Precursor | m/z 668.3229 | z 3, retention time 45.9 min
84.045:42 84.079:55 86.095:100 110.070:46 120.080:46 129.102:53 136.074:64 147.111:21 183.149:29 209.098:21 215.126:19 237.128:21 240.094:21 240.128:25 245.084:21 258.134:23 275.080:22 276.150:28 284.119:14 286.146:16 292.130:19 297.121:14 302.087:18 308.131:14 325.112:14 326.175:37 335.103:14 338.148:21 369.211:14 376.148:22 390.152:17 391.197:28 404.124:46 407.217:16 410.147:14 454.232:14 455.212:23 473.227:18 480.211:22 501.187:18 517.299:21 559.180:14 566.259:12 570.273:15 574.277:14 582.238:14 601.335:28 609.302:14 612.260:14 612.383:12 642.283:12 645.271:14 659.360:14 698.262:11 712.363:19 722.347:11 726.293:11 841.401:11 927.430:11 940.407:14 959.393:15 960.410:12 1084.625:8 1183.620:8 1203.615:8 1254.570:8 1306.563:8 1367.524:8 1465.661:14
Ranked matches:
  C(+57.02)NEPSSPFLIQEPLDEK | 99%
Elemental formula: C87H135N21O31S
Precursor error: +5.7 ppm
Share of listed intensity explained: 36%
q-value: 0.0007
Protein match: Beta sliding clamp (dnaN, Q9ZLX4)
Precursor neutral mass: 2001.947 Da
Order not shown by the fragments: C1-N2, S5-F8, L9-E12, P13-L14
Assignments:
immonium E-H2O	84.045
immonium L/I	86.095
immonium F	120.080
y1-H2O	129.102
y1	147.111
b2	275.080
y2	276.150
PLD internal	326.175
y3	391.197
b3	404.124
EPLD internal	455.212
b4	501.187
y5	601.335
y6-H2O	712.363
y7-NH3	841.401
y9	1084.625

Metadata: Sample conditions: organism: Helicobacter pylori. Protease: trypsin.